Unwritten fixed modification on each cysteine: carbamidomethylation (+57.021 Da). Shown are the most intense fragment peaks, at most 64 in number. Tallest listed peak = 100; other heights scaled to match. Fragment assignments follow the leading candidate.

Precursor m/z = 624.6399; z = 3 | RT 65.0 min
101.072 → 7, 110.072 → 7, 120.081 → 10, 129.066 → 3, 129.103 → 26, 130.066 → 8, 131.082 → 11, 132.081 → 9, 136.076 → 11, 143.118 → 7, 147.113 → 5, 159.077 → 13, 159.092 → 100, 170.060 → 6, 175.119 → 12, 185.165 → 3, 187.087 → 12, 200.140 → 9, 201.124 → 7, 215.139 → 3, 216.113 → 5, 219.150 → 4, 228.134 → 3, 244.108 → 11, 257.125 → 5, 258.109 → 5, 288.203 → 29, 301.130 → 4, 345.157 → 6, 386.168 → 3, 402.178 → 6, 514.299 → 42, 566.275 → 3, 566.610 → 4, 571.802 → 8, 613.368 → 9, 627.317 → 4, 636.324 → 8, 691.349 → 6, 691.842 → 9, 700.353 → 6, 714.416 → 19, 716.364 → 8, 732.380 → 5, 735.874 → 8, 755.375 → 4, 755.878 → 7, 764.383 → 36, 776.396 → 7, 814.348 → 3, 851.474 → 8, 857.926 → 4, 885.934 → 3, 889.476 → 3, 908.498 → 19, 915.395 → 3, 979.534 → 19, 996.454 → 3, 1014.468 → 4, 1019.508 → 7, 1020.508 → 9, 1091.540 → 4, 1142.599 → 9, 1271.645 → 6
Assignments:
159.092: W immonium
514.299: y4
764.383: y14²⁺
288.203: y2
979.534: y9
714.416: y6
908.498: y8
159.077: b2
175.119: y1
244.108: int. GW
131.082: a2
136.076: Y immonium
613.368: y5
1142.599: y10
691.842: y12-NH3²⁺
571.802: y10²⁺
851.474: y7
735.874: y13²⁺
636.324: y11²⁺
110.072: H immonium
201.124: int. TV
755.878: y14-H2O²⁺ 13C
101.072: Q immonium
402.178: b4
1271.645: y11
345.157: b3
700.353: y12²⁺
691.349: y12-H2O²⁺
216.113: int. GW-CO
257.125: int. GAQ
258.109: int. QE
755.375: y14-H2O²⁺
301.130: int. GWG
627.317: y11-H2O²⁺
885.934: y16²⁺
386.168: int. GAQE
129.066: int. GA
Plausible peptides: {"TGWGAQEYAGHTVPELR": "99%"}
Theoretical neutral mass: 1870.8962 Da
Cleavages seen: 15 of 16
Source protein: Transmembrane protease serine 11D (TMPRSS11D, O60235)
Protein positions: 309-325
Species: Homo sapiens
Observed mass: 1870.898 Da
Stretches of unproven order: P14-E15

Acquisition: The sample under study is from Homo sapiens. Conditions of this sample: material: saliva; clinical group: healthy; fraction: 2. The fragments were produced by HCD.